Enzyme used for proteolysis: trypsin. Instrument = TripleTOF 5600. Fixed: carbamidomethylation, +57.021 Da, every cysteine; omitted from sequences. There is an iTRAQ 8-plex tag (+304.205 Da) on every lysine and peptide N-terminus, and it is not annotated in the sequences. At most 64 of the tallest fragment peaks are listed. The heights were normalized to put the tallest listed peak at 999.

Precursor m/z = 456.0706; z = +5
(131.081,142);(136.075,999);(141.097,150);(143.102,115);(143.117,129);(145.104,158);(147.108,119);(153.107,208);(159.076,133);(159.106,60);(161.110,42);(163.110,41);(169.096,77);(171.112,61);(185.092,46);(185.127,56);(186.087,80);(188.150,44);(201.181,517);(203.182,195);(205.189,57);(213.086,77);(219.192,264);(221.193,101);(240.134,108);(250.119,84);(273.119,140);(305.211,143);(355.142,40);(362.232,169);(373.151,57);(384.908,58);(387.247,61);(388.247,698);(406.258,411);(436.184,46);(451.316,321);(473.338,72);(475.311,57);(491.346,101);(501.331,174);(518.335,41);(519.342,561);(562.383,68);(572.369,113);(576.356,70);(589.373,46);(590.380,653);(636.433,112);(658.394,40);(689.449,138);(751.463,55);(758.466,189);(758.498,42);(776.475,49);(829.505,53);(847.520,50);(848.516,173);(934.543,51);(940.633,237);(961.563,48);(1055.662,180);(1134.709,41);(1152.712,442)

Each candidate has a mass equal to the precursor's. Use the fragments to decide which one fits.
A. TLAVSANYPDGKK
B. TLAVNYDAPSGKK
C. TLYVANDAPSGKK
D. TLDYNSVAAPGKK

TLAVSANYPDGKK, labeled A. Compare the matched b and y ions: 13 for A, 6 for B, 4 for C and 5 for D.

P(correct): 0.99
Fragment matches: 131.081 -> internal-SA-CO; 136.075 -> imm(Y); 143.117 -> internal-AV-CO; 159.076 -> internal-SA; 171.112 -> internal-AV; 185.092 -> internal-PD-CO; 185.127 -> internal-LA; 186.087 -> internal-AN; 213.086 -> internal-PD; 273.119 -> internal-SAN; 305.211 -> cleaved tag; 384.908 -> y5(3+); 406.258 -> b1; 451.316 -> y1; 491.346 -> a2; 501.331 -> b2-H2O; 519.342 -> b2; 562.383 -> a3; 572.369 -> b3-H2O; 590.380 -> b3; 658.394 -> y6(2+); 689.449 -> b4; 758.466 -> b5-H2O; 776.475 -> b5; 829.505 -> b6-H2O; 847.520 -> b6; 940.633 -> y3; 961.563 -> b7; 1055.662 -> y4; 1134.709 -> y5-H2O; 1152.712 -> y5